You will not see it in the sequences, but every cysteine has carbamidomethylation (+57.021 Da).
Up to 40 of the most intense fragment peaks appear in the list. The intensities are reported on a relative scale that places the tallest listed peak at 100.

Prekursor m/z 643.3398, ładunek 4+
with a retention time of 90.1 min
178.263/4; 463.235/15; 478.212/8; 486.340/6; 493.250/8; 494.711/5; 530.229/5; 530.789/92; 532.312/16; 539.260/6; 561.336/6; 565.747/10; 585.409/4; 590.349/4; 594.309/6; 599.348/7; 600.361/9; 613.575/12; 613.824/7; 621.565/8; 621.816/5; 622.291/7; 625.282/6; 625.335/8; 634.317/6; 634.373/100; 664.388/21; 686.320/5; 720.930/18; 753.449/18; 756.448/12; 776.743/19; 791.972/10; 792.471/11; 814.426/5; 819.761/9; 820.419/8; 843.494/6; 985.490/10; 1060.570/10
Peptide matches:
- IECRGQDEAALQSRIEEVVRVL - 0.90
PTMs: only the fixed ones
Formula: C107H184N34O37S
Backbone bonds with an ion: 10 of 21
Stretches of unproven order: C3-E8, S13-I15, V19-L22
Interpreted peaks:
y_4	486.340
y_5 +V	585.409
y_7 +EE	843.494
y_10^2+ +SRI	600.361
y_11^2+ +Q	664.388
y_12^2+ +L	720.930
y_13^2+ +A	756.448
y_14^2+ +A	791.972
y_20^3+	776.743
y_21^3+ +E	819.761
b_8^2+	494.711
b_9^2+ +A	530.229
b_10^2+ +A	565.747
b_11^2+ +L	622.291
b_12^2+ +Q	686.320
y_14^2+ M+1	792.471

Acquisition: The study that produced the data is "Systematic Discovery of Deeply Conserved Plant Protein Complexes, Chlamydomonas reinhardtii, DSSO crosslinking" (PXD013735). Species sampled: Chlamydomonas reinhardtii. Sample conditions: run type: fraction series; strain: UTEX 90; material: whole-cell native extract; treatment: DSSO crosslinking (0.5 mM, 1 hour); extract: size exclusion chromatography fraction of native extract; fraction: SEC fraction 6. The digesting enzyme was chymotrypsin. The fragmentation method was CID, and the measurements were made on Orbitrap Fusion Lumos.